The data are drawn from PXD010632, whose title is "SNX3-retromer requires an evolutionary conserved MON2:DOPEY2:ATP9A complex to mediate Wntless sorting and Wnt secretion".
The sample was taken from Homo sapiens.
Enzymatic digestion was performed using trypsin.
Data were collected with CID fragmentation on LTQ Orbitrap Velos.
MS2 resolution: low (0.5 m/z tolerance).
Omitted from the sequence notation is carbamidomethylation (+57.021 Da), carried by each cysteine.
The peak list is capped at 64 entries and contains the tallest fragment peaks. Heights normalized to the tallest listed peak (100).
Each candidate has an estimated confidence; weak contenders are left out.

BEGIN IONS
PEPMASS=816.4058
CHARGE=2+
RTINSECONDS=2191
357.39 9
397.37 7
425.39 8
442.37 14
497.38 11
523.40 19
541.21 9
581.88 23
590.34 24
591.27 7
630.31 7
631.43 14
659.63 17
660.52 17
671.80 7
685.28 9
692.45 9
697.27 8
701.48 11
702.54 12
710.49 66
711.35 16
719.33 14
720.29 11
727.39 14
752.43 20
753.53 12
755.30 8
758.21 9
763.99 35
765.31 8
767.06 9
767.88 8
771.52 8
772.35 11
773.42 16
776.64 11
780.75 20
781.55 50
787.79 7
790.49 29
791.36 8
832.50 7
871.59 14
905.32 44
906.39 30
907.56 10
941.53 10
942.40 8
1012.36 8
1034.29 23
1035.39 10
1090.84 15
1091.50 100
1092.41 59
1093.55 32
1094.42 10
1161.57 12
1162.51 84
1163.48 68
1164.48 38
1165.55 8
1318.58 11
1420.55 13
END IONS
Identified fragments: y5 590.34; y6 +E 719.33; y7 +A 790.49; y8 +D 905.32; y9 +E 1034.29; y10 +G 1091.50; y11 +A 1162.51; y11^2+ 581.88; y12^2+ +V 631.43; y13 +G 1318.58; y14^2+ +T 710.49; y15^2+ +L 767.06; b6 541.21; b8 +GE 727.39; y7-H2O 772.35; y7-NH3 773.42; b6-H2O 523.40; a5 442.37; y14-H2O^2+ or y6-H2O 701.48; y5 M+1 591.27; y7 M+1 791.36; y8 M+1 906.39; y9 M+1 1035.39; y10 M+1 1092.41; y11 M+1 1163.48
Sequence: VLTGVAGEDAECHAAK(+4.03) 99%
Formula: C67H106[2H]4N20O25S
Theoretical neutral mass: 1630.7923 Da
Error: +2.9 ppm
Share of listed intensity explained: 58%
Backbone bonds with an ion: 11 of 15
Protein match: Importin-7 (IPO7, O95373)
Residues: 725-740
Taxon: Homo sapiens